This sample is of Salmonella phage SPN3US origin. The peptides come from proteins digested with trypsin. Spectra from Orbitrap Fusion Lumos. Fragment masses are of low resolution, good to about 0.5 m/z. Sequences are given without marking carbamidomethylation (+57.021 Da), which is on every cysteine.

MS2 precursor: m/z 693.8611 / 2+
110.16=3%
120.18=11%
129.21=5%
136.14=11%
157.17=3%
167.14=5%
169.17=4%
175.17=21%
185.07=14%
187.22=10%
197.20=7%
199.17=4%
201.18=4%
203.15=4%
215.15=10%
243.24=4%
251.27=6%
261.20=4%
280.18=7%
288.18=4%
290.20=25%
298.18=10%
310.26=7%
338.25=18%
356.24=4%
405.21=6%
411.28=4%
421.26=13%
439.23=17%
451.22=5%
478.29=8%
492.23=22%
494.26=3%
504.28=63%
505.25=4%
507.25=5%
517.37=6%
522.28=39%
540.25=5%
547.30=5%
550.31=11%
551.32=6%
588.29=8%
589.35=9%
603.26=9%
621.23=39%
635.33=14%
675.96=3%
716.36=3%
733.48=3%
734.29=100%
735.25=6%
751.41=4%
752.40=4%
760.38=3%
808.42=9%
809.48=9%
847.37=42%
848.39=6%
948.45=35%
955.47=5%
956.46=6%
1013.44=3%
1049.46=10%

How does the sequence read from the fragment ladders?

Taking the precursor at m/z 693.8611 with its charge of 2+, we get a neutral mass of 1385.708 Da.

Start at 19.018 (water plus a proton) and follow the y series from the C-terminus:
y1 175.17: +156.15 = R
y2 290.20: +115.03 = D
y3 405.21: +115.01 = D
y4 492.23: +87.02 = S
y5 621.23: +129.00 = E
y6 734.29: +113.06 = L/I
y7 847.37: +113.08 = L/I
y8 948.45: +101.08 = T
y9 1049.46: +101.01 = T
Whole peptide (MH+) minus the last y ion: 337.25 = residues not identified by this step

Reading from the N-terminal end, the b series starts at a proton (1.007):
b 338.25: +337.24 = residues not identified by this step
b 439.23: +100.98 = T
b 540.25: +101.02 = T

Together the steps give (337.24 Da)TTLLESDDR, with each open stretch written as its mass. L = Leu or Ile.

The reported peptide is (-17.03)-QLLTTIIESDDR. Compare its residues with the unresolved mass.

Gap 337.24 -> (-17.03)-QLL (337.200)
The whole peptide comes to 1385.704 Da, against 1385.708 measured.

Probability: 0.99
Assignments:
y6	734.29
y7	847.37
b5-H2O	522.28
y5	621.23
y8	948.45
y2	290.20
y4	492.23
y1	175.17
b3	338.25
b4	439.23
b6-H2O	635.33
b4-H2O	421.26
y9	1049.46
y5-H2O	603.26
a2	197.20
a3	310.26
y3	405.21
y7 isotope	848.39
y6 isotope	735.25
b5	540.25
a4	411.28
y6-H2O	716.36
y1-H2O	157.17